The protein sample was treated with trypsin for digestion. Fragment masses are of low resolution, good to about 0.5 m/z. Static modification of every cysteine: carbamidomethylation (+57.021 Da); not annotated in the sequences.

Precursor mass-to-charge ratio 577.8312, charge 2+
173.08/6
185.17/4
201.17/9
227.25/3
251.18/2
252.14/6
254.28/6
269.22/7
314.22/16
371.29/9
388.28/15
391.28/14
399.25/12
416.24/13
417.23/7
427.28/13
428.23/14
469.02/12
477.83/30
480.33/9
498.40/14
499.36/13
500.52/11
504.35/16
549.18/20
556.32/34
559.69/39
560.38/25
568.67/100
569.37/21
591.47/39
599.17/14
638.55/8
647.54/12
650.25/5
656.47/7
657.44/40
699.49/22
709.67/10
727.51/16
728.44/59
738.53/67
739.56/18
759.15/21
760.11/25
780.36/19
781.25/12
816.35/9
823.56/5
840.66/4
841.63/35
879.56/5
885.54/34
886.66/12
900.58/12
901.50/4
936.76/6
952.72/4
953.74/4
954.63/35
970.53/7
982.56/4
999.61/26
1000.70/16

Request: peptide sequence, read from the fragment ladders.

The neutral mass of the precursor (m/z 577.8312, 2+) is 1153.648 Da.

Stepping through the y ions from the C-terminus, beginning from water plus a proton (19.018):
y(n) 185.17: +166.15 = a gap (residues unknown)
y(n) 371.29: +186.12 = W
y(n) 428.23: +56.94 = G
y(n) 499.36: +71.13 = A
y(n) 556.32: +56.96 = G
y(n) 657.44: +101.12 = T
y(n) 728.44: +71.00 = A
y(n) 841.63: +113.19 = L/I
y(n) 954.63: +113.00 = L/I
Remaining mass between the last y ion and MH+: 200.03 = a gap, perhaps A + E, or L/I + S, or T + V

The b series is read from the N-terminus and starts from a proton (1.007):
b2 201.17: +200.16 = a gap, perhaps A + E, or L/I + S, or T + V
b3 314.22: +113.05 = L/I
b4 427.28: +113.06 = L/I
b5 498.40: +71.12 = A
b7 656.47: +158.07 = a gap, perhaps A + S, or G + T
b8 727.51: +71.04 = A
b10 970.53: +243.02 = a gap, perhaps D + K/Q, or E + N, or G + W, or R + S
Between the last b ion and the whole peptide (MH+ - H2O): 166.11 = a gap (residues unknown)

These singly charged ions give only part of the sequence: [200.16]LLATGAGW[166.15]. Read L as L or I.

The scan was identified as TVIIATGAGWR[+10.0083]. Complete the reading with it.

200.16: TV, 200.116 by calculation
166.15: R[+10.0083], 166.109 by calculation
Whole peptide: calculated 1153.648 Da, measured 1153.648.

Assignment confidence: secure, 99%
Fragment annotation:
173.08  a2
185.17  y1
201.17  b2
314.22  b3
371.29  y2
427.28  b4
428.23  y3
469.02  y9-H2O 2+
477.83  y9 2+
480.33  b5-H2O
498.40  b5
499.36  y4
556.32  y5
568.67  parent-H2O 2+
638.55  b7-H2O
656.47  b7
657.44  y6
699.49  a8
727.51  b8
728.44  y7
823.56  y8-H2O
841.63  y8
952.72  b10-H2O
954.63  y9
970.53  b10